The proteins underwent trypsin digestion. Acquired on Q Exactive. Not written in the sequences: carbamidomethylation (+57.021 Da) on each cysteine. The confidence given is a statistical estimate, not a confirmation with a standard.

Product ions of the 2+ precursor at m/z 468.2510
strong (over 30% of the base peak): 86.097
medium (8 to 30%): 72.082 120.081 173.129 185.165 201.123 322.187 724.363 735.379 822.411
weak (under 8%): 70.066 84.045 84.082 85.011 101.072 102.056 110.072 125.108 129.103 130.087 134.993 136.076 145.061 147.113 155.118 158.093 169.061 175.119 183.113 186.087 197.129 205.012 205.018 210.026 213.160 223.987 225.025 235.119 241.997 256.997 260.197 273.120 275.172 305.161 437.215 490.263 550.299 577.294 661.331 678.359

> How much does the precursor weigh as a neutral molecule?
934.487 Da. Working: subtract the proton mass 1.00728 from the m/z, then multiply by 2.

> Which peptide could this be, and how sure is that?
LSGQLDFR (prob. 99%)

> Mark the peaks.
- imm L/I, 86.097
- y2, 322.187
- a2, 173.129
- y6, 735.379
- imm F, 120.081
- y7, 822.411
- b2, 201.123
- y1, 175.119
- y4, 550.299
- imm Q, 101.072
- y3, 437.215
- int. GQ, 186.087
- y1-NH3, 158.093
- b2-H2O, 183.113
- int. SGQ, 273.120
- imm Q-NH3, 84.045
- y5, 678.359
- y5-NH3, 661.331
- int. SG, 145.061
- y2-NH3, 305.161

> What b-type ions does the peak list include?
b2.

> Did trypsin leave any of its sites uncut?
Count: 0.

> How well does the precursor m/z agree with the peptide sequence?
Calc. m/z 468.2509, error +0.2 ppm.

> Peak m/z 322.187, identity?
The signal at m/z 322.187 corresponds to y2, namely the last 2 residues (FR), charge 1+.